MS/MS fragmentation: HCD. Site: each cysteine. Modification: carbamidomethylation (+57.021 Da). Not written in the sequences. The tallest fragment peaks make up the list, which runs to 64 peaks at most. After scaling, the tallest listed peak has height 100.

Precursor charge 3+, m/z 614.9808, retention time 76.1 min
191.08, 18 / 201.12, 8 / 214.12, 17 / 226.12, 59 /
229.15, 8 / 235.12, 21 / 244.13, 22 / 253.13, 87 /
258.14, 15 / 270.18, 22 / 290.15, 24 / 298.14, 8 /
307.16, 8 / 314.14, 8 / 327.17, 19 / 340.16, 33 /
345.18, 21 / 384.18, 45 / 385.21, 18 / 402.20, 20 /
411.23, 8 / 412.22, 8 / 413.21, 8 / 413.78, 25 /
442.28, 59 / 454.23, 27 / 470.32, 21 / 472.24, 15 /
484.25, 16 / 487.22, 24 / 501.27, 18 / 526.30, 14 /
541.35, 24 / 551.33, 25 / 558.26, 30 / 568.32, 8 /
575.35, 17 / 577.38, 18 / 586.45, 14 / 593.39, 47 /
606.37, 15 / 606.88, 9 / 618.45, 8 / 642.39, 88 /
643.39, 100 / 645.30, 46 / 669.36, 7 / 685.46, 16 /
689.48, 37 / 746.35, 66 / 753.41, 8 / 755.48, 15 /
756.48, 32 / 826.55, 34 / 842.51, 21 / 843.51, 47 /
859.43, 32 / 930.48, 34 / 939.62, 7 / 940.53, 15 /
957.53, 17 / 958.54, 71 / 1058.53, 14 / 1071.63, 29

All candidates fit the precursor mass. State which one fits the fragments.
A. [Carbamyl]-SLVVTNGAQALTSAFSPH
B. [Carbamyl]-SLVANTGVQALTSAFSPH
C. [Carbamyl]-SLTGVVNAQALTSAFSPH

Answer: C
Matching b and y ions: 10 for A, 10 for B and 13 for C.

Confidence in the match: very high
Labelled peaks: b_2-H2O (226.12), y_2-H2O (235.12), b_2 (244.13), y_2 (253.13), internal TGV (258.14), y_6-H2O²⁺ (314.14), b_3-H2O (327.17), y_3 (340.16), b_3 (345.18), b_4-H2O (384.18), b_4 (402.20), internal VNAQ (413.21), y_4 (487.22), b_5 (501.27), y_5 (558.26), y_6 (645.30), y_7 (746.35), y_8 (859.43), y_9 (930.48), y_10 (1058.53)